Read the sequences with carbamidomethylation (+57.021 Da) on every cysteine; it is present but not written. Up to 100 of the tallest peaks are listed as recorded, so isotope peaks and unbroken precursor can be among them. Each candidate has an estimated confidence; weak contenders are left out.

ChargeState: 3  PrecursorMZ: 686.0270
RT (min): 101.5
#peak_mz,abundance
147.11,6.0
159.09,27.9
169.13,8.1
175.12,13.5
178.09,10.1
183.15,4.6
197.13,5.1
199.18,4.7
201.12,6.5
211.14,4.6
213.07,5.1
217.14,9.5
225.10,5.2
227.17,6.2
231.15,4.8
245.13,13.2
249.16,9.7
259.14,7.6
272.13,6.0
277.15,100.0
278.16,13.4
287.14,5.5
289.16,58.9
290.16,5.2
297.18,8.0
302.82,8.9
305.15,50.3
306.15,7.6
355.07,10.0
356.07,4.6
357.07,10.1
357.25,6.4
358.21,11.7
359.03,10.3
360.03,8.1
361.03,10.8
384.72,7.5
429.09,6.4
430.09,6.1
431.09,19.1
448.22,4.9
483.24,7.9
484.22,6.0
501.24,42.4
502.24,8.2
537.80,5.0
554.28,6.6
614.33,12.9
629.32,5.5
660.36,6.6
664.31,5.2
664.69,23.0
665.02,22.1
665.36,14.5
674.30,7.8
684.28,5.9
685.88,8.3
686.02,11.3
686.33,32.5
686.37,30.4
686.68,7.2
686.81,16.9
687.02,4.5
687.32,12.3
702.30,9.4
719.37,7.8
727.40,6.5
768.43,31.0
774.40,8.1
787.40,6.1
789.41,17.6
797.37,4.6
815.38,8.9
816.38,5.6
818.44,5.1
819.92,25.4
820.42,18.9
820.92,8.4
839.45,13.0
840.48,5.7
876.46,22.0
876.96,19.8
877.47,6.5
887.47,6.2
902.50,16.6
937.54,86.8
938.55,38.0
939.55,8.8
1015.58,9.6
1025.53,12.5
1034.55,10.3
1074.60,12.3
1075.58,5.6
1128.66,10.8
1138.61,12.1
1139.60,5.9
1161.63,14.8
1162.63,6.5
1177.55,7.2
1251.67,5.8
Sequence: (ac)-VYIGSFWSHPLLIPDNR, 85%; alternatively none of these, 15%
Mods: acetylation on the N-terminus; Calculated mass: 2055.0578 Da; Precursor mass error: +0.7 ppm; Explained intensity: 49%; Bonds covered: 10 of 16; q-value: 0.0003
Fragment assignments:
159.09 → imm. W
175.12 → y1
183.15 → int PL-CO
199.18 → int LL-CO
211.14 → int PL
225.10 → int SH
227.17 → int LL
272.13 → y2-NH3
277.15 → a2
278.16 → a2 M+1
287.14 → b2-H2O
289.16 → y2
290.16 → y2 M+1
305.15 → b2
306.15 → b2 M+1
484.22 → y4-NH3
501.24 → y4
502.24 → y4 M+1
537.80 → y9^2
614.33 → y5
819.92 → y14^2
820.42 → y14^2 M+1
820.92 → y14^2 M+2
840.48 → y7
876.46 → y15^2
876.96 → y15^2 M+1
877.47 → y15^2 M+2
937.54 → y8
938.55 → y8 M+1
939.55 → y8 M+2
1074.60 → y9
1161.63 → y10

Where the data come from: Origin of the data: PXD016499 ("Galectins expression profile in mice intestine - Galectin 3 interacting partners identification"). Material from Mus musculus was analysed. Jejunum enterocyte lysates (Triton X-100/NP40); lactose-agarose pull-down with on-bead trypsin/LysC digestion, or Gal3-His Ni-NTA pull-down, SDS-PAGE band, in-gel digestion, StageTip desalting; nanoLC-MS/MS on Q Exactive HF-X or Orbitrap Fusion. Experimental condition: strain: C57BL/6; material: jejunum enterocytes. The enzyme used for digestion was trypsin. The spectra were recorded with HCD fragmentation.